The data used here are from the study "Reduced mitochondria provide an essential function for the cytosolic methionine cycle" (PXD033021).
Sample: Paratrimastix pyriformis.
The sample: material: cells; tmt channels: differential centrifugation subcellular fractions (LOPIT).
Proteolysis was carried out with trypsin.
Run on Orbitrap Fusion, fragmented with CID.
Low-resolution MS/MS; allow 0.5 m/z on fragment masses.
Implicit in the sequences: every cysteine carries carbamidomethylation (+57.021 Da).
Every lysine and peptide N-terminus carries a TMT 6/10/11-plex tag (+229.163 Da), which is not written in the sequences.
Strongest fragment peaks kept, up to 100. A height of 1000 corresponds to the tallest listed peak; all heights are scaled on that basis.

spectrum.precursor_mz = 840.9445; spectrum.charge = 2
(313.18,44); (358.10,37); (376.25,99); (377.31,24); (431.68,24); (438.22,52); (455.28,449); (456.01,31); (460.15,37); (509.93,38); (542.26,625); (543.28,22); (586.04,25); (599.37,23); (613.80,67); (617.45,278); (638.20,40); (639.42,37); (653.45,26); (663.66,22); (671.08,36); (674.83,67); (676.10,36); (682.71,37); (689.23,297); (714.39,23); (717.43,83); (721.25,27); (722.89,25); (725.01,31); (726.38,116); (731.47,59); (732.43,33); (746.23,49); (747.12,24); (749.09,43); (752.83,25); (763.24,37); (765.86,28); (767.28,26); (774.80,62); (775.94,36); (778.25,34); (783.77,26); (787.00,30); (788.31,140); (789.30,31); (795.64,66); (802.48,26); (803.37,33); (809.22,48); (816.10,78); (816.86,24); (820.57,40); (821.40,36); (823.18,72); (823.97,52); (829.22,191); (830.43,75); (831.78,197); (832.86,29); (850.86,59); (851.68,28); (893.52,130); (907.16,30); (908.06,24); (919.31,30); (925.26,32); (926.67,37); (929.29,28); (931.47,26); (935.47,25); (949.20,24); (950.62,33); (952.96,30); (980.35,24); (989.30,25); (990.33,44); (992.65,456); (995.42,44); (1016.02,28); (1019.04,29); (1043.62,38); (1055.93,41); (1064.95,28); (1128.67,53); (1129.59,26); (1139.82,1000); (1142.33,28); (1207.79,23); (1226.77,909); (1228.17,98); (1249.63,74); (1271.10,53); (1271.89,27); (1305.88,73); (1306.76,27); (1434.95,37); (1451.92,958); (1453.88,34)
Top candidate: TLTNSFVFSPQPN
ID confidence: 99%
Modified residues: only the fixed ones
Chemical formula: C74[13C]4H118N17[15N]O23
Monoisotopic mass: 1679.8722 Da
Protein: Vacuolar protein 14 C-terminal Fig4-binding domain-containing protein (PAPYR_10180, A0ABQ8UDT2)
Position in protein: 52-64
Taxon: Paratrimastix pyriformis
Neutral mass: 1679.874 Da
Specificity: one end was not made by the enzyme
Residues the ladder does not order: T1-S5, P12-N13
Fragment matches:
y3	358.10
y4-NH3	438.22
y4	455.28
y5	542.26
y5 isotope	543.28
y6	689.23
y7	788.31
y7 isotope	789.30
precursor-H2O^2	831.78
b6	893.52
y8	935.47
b7	992.65
b8	1139.82
b9	1226.77
b11	1451.92